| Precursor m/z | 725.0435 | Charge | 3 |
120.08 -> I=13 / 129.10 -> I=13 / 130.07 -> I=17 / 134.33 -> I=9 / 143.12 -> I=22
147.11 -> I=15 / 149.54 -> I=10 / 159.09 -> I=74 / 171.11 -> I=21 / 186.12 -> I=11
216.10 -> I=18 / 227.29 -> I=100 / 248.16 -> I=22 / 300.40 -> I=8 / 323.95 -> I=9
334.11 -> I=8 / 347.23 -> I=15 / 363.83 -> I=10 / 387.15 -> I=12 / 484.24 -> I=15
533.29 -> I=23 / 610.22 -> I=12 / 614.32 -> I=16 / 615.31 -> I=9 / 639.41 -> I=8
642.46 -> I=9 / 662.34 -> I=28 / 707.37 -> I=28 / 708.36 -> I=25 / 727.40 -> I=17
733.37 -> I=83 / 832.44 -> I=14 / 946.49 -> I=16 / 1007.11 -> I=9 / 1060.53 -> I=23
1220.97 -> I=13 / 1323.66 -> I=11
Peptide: VASQIDIVTWNNVAEADVTK (0.99)
Elemental formula: C95H153N25O33; Calculated mass: 2172.1063 Da; Mass error: +1.1 ppm; Cleavages seen: 12 of 19; Order taken from the database: V1-A2, S3-D6, V8-W10, A16-D17
Peak labels:
ion	m/z
y1-H2O	129.10
a2	143.12
y1	147.11
Imm-W	159.09
b2	171.11
int SQ	216.10
y2	248.16
y3	347.23
int AEAD	387.15
y5	533.29
b6	614.32
y6	662.34
b7	727.40
y7	733.37
y8	832.44
y9	946.49
y10	1060.53

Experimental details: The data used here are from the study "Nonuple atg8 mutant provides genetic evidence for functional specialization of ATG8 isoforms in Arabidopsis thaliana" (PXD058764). The origin of the sample is Arabidopsis thaliana. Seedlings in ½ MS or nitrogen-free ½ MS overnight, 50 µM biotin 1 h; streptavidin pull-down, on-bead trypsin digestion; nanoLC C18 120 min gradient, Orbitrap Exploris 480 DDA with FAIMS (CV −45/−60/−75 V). Conditions of this sample: strain: Col-0; material: seedlings, 7-day-old; extract: streptavidin pull-down of biotinylated proteins, on-bead trypsin digest. The peptides come from proteins digested with trypsin. Fragment spectra were generated by HCD and measured on Orbitrap Exploris 480.